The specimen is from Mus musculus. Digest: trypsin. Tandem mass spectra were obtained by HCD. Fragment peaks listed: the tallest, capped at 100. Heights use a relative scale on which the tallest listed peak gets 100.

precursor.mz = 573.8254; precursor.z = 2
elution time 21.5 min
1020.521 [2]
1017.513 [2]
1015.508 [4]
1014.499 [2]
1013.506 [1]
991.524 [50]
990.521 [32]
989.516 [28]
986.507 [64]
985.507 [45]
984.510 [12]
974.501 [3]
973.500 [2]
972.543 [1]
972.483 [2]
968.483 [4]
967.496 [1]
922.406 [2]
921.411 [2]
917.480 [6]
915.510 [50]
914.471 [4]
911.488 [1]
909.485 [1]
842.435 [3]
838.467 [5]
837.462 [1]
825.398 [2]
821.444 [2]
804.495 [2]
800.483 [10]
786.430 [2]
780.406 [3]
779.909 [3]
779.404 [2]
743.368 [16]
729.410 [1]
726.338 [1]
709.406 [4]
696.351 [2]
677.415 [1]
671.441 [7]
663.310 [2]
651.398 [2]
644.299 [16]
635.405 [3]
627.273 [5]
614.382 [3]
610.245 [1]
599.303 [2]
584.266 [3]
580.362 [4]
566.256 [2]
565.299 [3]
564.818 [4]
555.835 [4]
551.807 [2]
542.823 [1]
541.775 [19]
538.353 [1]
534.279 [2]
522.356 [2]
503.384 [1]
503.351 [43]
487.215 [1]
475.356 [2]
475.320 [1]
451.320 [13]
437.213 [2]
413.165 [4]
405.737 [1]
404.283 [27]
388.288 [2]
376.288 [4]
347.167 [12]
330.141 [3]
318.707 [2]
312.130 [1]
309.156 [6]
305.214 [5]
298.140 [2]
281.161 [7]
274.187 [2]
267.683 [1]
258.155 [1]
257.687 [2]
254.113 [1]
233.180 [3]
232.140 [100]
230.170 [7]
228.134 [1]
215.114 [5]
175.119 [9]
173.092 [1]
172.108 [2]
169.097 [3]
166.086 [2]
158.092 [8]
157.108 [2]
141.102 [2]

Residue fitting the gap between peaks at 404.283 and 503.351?
They sit 99.068 apart, and that matches valine (V) (residue mass 99.068).

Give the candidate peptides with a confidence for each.
[+304.2071]-VVPAEDGR (high)

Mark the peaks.
- 141.102: internal PA-CO
- 157.108: y1-H2O
- 158.092: y1-NH3
- 169.097: internal PA
- 175.119: y1
- 215.114: y2-NH3
- 232.140: y2
- 298.140: internal PAE
- 305.214: cleaved tag
- 330.141: y3-NH3
- 347.167: y3
- 376.288: a1
- 404.283: b1
- 413.165: internal PAED
- 475.356: a2
- 503.351: b2
- 564.818: precursor-H2O^2
- 627.273: y6-NH3
- 644.299: y6
- 671.441: b4
- 726.338: y7-NH3
- 743.368: y7
- 800.483: b5
- 915.510: b6

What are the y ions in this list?
y1, y2, y3, y6 and y7.

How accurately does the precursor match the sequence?
Taking 573.8255 as the calculated m/z, the error equals -0.2 ppm.